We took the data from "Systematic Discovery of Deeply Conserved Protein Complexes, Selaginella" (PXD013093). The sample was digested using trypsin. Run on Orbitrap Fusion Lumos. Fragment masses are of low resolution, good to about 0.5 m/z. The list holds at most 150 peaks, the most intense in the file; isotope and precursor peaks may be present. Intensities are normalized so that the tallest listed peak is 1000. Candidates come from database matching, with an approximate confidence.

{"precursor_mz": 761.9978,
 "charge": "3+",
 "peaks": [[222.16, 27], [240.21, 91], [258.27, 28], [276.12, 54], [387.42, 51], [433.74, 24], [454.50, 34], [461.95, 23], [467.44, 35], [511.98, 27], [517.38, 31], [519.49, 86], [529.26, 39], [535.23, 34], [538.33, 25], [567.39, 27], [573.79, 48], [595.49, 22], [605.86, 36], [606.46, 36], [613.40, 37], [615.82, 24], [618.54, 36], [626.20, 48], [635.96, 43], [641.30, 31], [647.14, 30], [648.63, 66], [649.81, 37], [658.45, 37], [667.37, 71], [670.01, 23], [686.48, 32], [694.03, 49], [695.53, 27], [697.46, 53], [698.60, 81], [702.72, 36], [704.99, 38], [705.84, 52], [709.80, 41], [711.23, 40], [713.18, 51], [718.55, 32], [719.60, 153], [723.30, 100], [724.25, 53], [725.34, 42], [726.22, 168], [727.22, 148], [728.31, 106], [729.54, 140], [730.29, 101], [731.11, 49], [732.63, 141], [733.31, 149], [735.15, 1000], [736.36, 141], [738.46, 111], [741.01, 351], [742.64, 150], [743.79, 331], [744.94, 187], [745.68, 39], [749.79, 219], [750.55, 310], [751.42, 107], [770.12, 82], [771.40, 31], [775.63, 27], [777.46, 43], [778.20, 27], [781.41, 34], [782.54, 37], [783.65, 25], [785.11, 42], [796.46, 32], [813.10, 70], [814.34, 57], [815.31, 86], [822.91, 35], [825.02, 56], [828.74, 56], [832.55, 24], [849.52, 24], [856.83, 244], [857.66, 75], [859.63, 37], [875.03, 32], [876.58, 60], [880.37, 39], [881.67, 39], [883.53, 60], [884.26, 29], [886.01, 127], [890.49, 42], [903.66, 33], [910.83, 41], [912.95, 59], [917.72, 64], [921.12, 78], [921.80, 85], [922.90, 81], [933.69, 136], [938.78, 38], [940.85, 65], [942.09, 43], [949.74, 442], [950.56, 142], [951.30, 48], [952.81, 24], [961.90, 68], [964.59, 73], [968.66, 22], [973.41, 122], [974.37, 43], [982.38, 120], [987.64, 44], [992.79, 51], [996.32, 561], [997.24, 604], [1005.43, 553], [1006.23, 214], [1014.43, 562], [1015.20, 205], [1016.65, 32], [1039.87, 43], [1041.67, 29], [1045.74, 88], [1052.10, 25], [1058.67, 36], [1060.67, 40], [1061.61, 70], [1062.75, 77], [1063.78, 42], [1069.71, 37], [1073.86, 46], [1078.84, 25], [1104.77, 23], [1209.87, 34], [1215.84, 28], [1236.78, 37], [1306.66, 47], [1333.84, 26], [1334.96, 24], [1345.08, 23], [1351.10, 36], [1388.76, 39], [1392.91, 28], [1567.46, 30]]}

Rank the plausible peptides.
EKEGESGDATAM[Oxidation]EGVEEKDEK, 0.99

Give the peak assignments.
276.12  y2 +EK
519.49  y4 +KD
777.46  y6 +EE
933.69  y8 +GV
856.83  y16++
949.74  y18++ +GE
240.21  b2-H2O
815.31  b8-NH3
996.32  b19-H2O++ or b19-NH3++

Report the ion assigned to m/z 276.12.
The ion y2 gives the peak at m/z 276.12; it corresponds to the last 2 residues (EK), charge 1+.

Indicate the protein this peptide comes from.
DEK C-terminal domain-containing protein (SELMODRAFT_414790, D8RUM3), residues 103 to 123 (not unique: other genes encoding it, 1).